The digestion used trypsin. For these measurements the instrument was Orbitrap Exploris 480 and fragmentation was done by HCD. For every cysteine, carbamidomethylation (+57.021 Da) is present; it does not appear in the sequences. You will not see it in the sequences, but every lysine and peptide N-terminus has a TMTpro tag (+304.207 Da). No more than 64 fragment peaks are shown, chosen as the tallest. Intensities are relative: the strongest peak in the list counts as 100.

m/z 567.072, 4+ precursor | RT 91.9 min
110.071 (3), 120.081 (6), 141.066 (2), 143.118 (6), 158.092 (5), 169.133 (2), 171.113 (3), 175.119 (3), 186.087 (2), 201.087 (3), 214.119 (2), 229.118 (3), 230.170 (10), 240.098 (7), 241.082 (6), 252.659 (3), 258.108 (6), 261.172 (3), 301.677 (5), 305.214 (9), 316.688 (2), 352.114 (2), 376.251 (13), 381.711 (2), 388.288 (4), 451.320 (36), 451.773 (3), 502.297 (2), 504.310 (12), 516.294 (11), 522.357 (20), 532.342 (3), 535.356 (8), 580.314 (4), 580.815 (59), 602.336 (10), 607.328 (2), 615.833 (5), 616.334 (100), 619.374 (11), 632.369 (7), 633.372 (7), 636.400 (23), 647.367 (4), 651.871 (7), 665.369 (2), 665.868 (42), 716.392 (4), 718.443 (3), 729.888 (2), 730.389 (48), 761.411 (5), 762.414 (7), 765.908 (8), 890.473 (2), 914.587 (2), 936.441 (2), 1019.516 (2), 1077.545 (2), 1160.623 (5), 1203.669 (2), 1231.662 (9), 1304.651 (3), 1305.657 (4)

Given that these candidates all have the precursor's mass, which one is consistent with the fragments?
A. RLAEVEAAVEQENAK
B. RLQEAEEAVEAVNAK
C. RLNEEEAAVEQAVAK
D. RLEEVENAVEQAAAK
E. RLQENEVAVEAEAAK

Option: B; peptide: RLQEAEEAVEAVNAK. b and y ions that find a matching peak: 3 for A, 12 for B, 2 for C, 2 for D and 2 for E.

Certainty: 99%
Labelled peaks: 143.12: AV-28 internal, 158.09: NA-28 internal, 171.11: AV internal, 186.09: NA internal, 201.09: EA internal, 214.12: VN internal, 229.12: VE internal, 240.10: QE-18 internal, 258.11: QE internal, 305.21: whole tag, 451.32: y1, 451.77: b5^2+, 516.29: b6^2+, 522.36: y2, 580.82: b7^2+, 607.33: b8-18^2+, 616.33: b8^2+, 619.37: y3-17, 636.40: y3, 665.87: b9^2+, 718.44: y4-17, 730.39: b10^2+, 765.91: b11^2+, 1160.62: b7, 1203.67: a8, 1231.66: b8